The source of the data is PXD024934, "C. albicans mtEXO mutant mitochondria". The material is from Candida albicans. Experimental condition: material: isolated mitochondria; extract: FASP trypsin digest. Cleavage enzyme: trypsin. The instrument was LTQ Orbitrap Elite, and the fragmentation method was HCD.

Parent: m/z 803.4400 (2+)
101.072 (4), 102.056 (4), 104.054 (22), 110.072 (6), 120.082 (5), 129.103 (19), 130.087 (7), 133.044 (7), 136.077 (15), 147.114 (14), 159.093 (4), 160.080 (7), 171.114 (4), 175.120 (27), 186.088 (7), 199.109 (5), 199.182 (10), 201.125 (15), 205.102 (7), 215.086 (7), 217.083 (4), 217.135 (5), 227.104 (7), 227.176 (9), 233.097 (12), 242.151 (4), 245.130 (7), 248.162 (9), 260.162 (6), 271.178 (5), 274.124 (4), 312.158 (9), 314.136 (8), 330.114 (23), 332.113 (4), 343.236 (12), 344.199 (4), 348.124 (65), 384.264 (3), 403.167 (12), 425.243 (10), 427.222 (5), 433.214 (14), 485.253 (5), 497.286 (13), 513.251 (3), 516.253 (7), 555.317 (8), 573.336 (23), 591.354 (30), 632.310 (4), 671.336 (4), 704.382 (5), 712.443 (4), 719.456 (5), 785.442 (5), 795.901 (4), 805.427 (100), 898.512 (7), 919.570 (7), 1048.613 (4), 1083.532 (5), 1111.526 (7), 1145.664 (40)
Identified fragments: b3 348.124; y10 1145.664; y5 591.354; y10^2 573.336; b3-H2O 330.114; Imm-M 104.054; y1-H2O 129.103; y1 147.114; b2 233.097; y2 248.162; internal PESLK 555.317; internal PES 314.136; a2 205.102; y1-NH3 130.087; y8 919.570; b2-H2O 215.086; Imm-F 120.082; internal TDIP 427.222; y6 719.456; internal PFV 344.199; y9 1048.613; Imm-E 102.056
What it could be:
1. MTDIPESLKPFVTK: 90%
Mods: none
Calculated mass: 1604.8484 Da
Intensity explained: 45%
Backbone bonds with an ion: 9 of 13
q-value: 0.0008
Protein match: D-arabinono-1,4-lactone oxidase (ALO1, O93852)
Observed mass: 1604.865 Da
Residues the ladder does not order: M1-T2, S7-L8, P10-V12